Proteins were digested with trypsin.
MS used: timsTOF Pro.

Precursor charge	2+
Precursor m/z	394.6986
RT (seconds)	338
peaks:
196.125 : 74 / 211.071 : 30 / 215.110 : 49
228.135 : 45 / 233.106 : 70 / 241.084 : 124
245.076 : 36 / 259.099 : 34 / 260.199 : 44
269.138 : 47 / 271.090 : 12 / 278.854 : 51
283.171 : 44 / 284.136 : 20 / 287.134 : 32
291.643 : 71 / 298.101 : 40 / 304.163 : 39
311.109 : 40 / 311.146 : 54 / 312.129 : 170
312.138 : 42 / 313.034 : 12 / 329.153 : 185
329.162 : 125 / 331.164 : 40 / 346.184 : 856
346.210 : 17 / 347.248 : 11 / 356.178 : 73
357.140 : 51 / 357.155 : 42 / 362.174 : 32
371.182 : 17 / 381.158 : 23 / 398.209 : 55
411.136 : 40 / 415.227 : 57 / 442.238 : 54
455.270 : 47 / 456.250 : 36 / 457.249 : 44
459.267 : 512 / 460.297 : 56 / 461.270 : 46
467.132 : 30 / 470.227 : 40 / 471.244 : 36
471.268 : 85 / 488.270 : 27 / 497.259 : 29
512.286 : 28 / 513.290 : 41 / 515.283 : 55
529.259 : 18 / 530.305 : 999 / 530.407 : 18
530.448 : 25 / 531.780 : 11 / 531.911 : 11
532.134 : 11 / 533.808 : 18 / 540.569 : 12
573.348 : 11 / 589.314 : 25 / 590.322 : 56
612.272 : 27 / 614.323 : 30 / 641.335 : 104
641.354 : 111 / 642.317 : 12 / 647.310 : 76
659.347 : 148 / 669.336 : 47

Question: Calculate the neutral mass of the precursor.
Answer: The calculation (m/z − 1.00728) × 2 returns 787.383 Da.

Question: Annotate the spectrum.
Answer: y3 346.184, y4 459.267, y5 530.305, y6 659.347, y2-17 215.110, y3-17 329.153, y4-17 442.238, y6-18 641.335, y6-17 642.317, b2-18 241.084, int(IN) 228.135

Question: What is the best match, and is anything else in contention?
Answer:
* EEAINGR | confident